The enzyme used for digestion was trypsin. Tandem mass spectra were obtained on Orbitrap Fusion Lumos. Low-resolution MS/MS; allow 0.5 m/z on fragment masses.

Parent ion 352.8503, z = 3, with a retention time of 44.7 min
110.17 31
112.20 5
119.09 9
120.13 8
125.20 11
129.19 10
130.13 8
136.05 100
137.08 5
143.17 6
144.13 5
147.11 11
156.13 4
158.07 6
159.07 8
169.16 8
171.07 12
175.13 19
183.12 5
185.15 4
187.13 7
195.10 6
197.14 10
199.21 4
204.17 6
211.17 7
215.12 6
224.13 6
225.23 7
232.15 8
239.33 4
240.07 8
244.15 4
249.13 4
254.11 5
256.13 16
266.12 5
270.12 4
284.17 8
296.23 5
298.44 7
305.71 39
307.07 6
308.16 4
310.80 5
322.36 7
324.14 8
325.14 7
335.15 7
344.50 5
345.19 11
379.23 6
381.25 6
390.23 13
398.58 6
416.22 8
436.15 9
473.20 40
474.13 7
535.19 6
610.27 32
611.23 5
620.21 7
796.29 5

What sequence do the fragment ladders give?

The neutral mass calculated from the precursor m/z 352.8503 and charge 3+ is 1055.529 Da.

We read the y series from the C-terminus, starting from water plus a proton (19.018):
y1 175.13: +156.11 = R
y2 232.15: +57.02 = G
y3 345.19: +113.04 = L/I
y4 416.22: +71.03 = A
y5 473.20: +56.98 = G
y6 610.27: +137.07 = H
y7 796.29: +186.02 = W
What is left from the last y ion to MH+: 260.25 = a gap consistent with E + M, or F + L/I, or L/I + M(+15.99), or P + Y

The steps fix (260.25 Da)WHGALGR, where a mass stands for residues that they leave open. Read L as L or I.

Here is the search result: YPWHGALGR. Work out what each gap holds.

260.25: YP, 260.116 by calculation
Total: 1055.530 Da calculated, 1055.529 Da from the precursor.

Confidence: 99%
Identified fragments: 136.05: Y immonium, 473.20: y5, 305.71: y6^2, 610.27: y6, 110.17: H immonium, 175.13: y1, 345.19: y3, 159.07: W immonium, 232.15: y2, 416.22: y4, 474.13: y5 iso1, 215.12: y2-17, 158.07: y1-17, 796.29: y7, 611.23: y6 iso1